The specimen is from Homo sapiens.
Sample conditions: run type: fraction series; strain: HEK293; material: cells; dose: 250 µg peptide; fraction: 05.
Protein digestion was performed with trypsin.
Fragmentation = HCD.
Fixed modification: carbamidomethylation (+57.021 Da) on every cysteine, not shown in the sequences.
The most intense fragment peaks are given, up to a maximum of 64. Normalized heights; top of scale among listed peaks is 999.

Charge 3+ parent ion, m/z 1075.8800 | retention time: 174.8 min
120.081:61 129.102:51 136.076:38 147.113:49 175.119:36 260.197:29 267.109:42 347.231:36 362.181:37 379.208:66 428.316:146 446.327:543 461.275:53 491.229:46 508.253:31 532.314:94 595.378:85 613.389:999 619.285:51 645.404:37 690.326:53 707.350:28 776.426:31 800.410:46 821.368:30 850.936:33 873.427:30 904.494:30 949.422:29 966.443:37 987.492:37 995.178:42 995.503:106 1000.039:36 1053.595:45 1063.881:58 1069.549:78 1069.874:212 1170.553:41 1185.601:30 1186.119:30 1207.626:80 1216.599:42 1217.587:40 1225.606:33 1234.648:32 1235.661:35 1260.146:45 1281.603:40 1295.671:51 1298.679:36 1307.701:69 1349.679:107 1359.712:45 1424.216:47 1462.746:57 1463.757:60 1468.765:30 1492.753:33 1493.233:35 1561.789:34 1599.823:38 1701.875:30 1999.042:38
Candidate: QLHEQAMQFGQ(deam)LLTHLDTTQQMIANSLK
Confidence: 0.55
Competing matches: QLHEQAMQFGQLLTHLDTTQQMIANSLK as its M+1 isotope, 0.35
Protein match: Dynactin subunit 2 (DCTN2, Q13561)
Species: Homo sapiens
Identified fragments, taking the likeliest candidate:
ion	m/z
imm(F)	120.081
y1-H2O	129.102
y1	147.113
y2	260.197
y3	347.231
b3-NH3	362.181
b3	379.208
y4	461.275
b4-NH3	491.229
b4	508.253
y5	532.314
b5-NH3	619.285
y6	645.404
b6-NH3	690.326
b6	707.350
y7	776.426
y14²⁺	800.410
b7-NH3	821.368
y15²⁺	850.936
b15-H2O²⁺	873.427
y8	904.494
b8-NH3	949.422
b8	966.443
b17-H2O²⁺	987.492
parent-H2O³⁺	1069.874
b10	1170.553
y21-H2O²⁺	1185.601
y21-NH3²⁺	1186.119
b21-H2O²⁺	1216.599
b21²⁺	1225.606
y11	1234.648
y11+i	1235.661
y22²⁺	1260.146
y23²⁺	1295.671
y12	1349.679
y25²⁺	1424.216
y13	1462.746
y13+i	1463.757
y26²⁺	1492.753
y14	1599.823